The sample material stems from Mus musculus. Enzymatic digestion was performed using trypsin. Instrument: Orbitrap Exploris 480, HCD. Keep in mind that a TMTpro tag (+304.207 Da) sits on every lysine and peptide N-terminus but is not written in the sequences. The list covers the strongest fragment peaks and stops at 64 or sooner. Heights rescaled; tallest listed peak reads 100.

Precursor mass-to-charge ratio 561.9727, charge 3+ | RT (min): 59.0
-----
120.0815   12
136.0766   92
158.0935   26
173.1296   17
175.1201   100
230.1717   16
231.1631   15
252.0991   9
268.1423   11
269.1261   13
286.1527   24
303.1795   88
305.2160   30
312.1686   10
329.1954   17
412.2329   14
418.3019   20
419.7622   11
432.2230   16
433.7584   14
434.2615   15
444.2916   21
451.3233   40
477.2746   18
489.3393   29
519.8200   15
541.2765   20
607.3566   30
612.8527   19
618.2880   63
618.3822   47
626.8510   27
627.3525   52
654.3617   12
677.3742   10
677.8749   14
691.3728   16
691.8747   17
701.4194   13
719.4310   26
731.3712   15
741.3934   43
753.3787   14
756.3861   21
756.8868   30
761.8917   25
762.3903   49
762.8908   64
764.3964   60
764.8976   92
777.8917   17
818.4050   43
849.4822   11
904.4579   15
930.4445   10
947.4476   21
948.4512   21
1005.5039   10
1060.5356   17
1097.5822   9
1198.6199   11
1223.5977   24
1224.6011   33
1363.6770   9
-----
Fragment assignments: imm Y = 136.0766, y1-NH3 = 158.0935, y1 = 175.1201, b1^2+ = 231.1631, y2-NH3 = 286.1527, y2 = 303.1795, intact tag = 305.2160, y3 = 432.2230, b4^2+ = 433.7584, b4^2+ isotope = 434.2615, b5^2+ = 477.2746, b2-NH3 = 607.3566, y5 = 618.2880, b8^2+ = 626.8510, b9^2+ = 691.3728, b9^2+ isotope = 691.8747, y6 = 731.3712, y7 = 818.4050, b4-NH3 = 849.4822, y8 = 947.4476, y8 isotope = 948.4512, y9 = 1060.5356, y10 = 1223.5977, y10 isotope = 1224.6011
Potential peptides:
  RYLESLGEEQR (prob. 99%)
Mods: only the fixed ones | Elemental formula: C66[13C]7H119N19[15N]2O24 | Calculated monoisotopic mass: 1682.8912 Da | Precursor mass error: +3.0 ppm | Cleavages seen: 9 of 10 | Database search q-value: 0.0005 | Source protein: Nucleobindin-1 (Nucb1, Q02819) | Protein positions: 188-198 | Organism: Mus musculus | Measured neutral mass: 1682.896 Da